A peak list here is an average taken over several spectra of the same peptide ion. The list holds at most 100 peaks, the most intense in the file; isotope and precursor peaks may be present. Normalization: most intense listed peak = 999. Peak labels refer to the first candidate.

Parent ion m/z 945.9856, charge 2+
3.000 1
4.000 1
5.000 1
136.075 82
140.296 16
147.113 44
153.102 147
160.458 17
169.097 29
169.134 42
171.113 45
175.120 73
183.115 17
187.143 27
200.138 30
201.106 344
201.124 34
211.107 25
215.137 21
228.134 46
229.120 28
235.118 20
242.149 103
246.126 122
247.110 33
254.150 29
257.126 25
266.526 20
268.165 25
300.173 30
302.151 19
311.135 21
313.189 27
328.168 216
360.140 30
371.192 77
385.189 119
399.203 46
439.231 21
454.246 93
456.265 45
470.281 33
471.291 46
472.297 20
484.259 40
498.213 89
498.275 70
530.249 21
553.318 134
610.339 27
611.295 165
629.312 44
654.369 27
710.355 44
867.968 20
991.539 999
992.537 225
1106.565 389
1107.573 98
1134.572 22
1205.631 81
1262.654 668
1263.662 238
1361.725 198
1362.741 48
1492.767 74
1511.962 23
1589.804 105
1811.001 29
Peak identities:
175.12 y1 +R
498.21 y3 +C(+57.02)Y
611.30 y4 +L
710.36 y5 +V
991.54 y8 +PAL
1106.57 y9 +D
1205.63 y10 +V
1262.65 y11 +G
1361.73 y12 +V
1492.77 y13 +M
1589.80 y14 +P
171.11 b2 +LG
302.15 b3 +M
399.20 b4 +P
530.25 b5 +M
629.31 b6 +V
153.10 b2-H2O
169.10 internal-PA
328.17 internal-PMV
360.14 internal-MPM
371.19 internal-VGVD
385.19 internal-PMVG
484.26 internal-PMVGV
654.37 internal-PALVLC(+57.02)
136.08 Y immonium
992.54 y8+i
1107.57 y9+i
1263.66 y11+i
1362.74 y12+i
Interpretation: LGMPMVGVDPALVLC(+57.02)YR
Match probability: 99%
Formula: C84H139N21O22S3
Calculated monoisotopic mass: 1889.9566 Da
Share of listed intensity explained: 72%
Cleavages seen: 12 of 16
Source protein: D-2-hydroxyglutarate dehydrogenase (ydiJ, P77748)
Organism: Escherichia coli
Order taken from the database: L1-G2, P10-L12, C15-Y16

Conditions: The sample derives from Escherichia coli. Which fragmentation method? HCD.